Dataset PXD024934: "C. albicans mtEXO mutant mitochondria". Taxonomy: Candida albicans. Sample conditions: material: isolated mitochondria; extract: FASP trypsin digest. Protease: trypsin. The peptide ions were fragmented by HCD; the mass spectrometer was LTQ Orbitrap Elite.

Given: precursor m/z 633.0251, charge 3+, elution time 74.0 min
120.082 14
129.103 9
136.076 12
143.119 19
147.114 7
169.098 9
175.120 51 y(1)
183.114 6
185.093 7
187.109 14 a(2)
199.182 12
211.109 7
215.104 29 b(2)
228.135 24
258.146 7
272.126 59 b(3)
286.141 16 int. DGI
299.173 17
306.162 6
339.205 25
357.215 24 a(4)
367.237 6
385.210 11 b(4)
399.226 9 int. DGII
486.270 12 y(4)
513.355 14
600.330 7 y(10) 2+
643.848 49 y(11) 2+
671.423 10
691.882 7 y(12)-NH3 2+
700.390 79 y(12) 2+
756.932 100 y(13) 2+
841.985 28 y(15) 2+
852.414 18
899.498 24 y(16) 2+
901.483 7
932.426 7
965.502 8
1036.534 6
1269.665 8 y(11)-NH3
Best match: VDGIIISNTTIQRPVDR (prob. 99%)
Formula: C81H141N25O27; Calculated monoisotopic mass: 1896.0429 Da; Share of listed intensity explained: 67%; Backbone bonds with an ion: 9 of 16; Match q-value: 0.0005; Source protein: Dihydroorotate dehydrogenase (quinone), mitochondrial (URA9, Q874I4); Position in protein: 322-338; Organism: Candida albicans